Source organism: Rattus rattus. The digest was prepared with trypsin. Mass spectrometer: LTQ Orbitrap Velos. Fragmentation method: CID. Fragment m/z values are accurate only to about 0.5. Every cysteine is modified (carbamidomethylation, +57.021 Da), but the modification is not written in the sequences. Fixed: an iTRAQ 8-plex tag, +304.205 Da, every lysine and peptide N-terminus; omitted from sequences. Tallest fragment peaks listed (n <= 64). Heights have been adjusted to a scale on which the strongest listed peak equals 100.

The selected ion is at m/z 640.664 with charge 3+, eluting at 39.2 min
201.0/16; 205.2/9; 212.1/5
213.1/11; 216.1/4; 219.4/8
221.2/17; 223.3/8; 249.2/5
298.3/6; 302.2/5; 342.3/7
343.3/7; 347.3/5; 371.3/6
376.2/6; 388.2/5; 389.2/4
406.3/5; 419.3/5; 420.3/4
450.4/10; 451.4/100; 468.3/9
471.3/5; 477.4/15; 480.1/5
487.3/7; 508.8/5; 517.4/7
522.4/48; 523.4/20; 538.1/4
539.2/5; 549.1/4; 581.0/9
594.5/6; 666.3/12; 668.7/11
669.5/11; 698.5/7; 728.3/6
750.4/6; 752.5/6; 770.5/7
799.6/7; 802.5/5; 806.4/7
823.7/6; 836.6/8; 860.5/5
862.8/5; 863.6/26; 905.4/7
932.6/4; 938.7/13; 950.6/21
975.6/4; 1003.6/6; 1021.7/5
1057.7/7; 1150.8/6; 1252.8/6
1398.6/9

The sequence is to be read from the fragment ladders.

Precursor m/z 640.664, charge 3+, neutral mass 1918.970 Da.

Reading the y ions from the C-terminus, with water plus a proton (19.018) as the start:
y1 451.4: +432.4 = K(+304.21)
y2 522.4: +71.0 = A
y3 669.5: +147.1 = a mass that would fit F, or M(+15.99)
y4 770.5: +101.0 = T
y(n) 1057.7: +287.2 = a gap that could be M + R, or T + W
From the end of the y ladder to the whole peptide (MH+): 862.3 = an unread stretch

The b-ion series, read from the N-terminus, with a start of 1.007 (one proton):
b1 419.3: +418.3 = N with the terminal +304.21
b(n) 750.4: +331.1 = an unread stretch
b(n) 863.6: +113.2 = L/I
b(n) 950.6: +87.0 = S
b(n) 1021.7: +71.1 = A
b(n) 1150.8: +129.1 = E
b(n) 1398.6: +247.8 = a gap that could be F + T, or M(+15.99) + T
From the end of the b ladder to the whole peptide (MH+, less water): 503.4 = a gap that could be A + K(+304.21)

That gives N{331.1}LSAET{147.1}AK; these steps do not settle the rest. Any L could be I.

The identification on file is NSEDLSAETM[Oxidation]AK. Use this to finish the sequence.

SED accounts for the 331.1 gap (calc. 331.102).
M[Oxidation] accounts for the 147.1 gap (calc. 147.035).
Peptide mass: 1918.977 Da (calculated).

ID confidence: near certain, 99%
Interpreted peaks: 451.4 y1, 522.4 y2, 863.6 b5, 950.6 b6, 523.4 y2 isotope, 669.5 y3, 450.4 y5 2+, 1398.6 b10, 770.5 y4, 1057.7 y7, 1003.6 b7-H2O, 1150.8 b8, 752.5 y4-H2O, 750.4 b4, 419.3 b1, 1021.7 b7, 932.6 b6-H2O